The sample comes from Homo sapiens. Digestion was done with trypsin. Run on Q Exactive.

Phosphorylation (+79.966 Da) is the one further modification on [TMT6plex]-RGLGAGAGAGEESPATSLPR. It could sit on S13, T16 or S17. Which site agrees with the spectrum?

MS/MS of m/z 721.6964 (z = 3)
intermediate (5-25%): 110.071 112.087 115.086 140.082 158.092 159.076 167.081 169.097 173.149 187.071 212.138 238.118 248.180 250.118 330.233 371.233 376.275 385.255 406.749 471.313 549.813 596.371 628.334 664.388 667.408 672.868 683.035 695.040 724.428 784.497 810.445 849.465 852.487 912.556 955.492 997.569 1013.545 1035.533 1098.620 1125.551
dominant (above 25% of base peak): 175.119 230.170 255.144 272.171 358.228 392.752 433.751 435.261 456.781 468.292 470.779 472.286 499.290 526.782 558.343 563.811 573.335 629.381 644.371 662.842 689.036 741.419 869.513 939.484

When tested against y5 at 573.335, y6 at 644.371 and y7 at 741.419, the placement at S13 holds and the placement at T16 does not. Localization to S13 is in line with y5 at 573.335, y6 at 644.371 and y7 at 741.419; localization to S17 is not. Site assignment: S13 ([TMT6plex]-RGLGAGAGAGEES[Phospho]PATSLPR).

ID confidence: 0.99
Matched peaks: 112.087 imm. R-17 | 158.092 y1-17 | 159.076 internal GE-28 | 169.097 internal PA | 175.119 y1 | 187.071 internal GE | 230.170 whole tag | 255.144 y2-17 | 272.171 y2 | 371.233 b6^2+ | 385.255 y3 | 406.749 b7^2+ | 435.261 b8^2+ | 470.779 b9^2+ | 472.286 y4 | 499.290 b10^2+ | 563.811 b11^2+ | 573.335 y5 | 596.371 b4-17 | 628.334 b12^2+ | 644.371 y6 | 662.842 b13-98^2+ | 667.408 b5-17 | 689.036 parent-98^3+ | 724.428 b6-17 | 741.419 y7 | 810.445 y8-98 | 852.487 b8-17 | 869.513 b8 | 939.484 y9-98 | 997.569 b10 | 1125.551 y11-98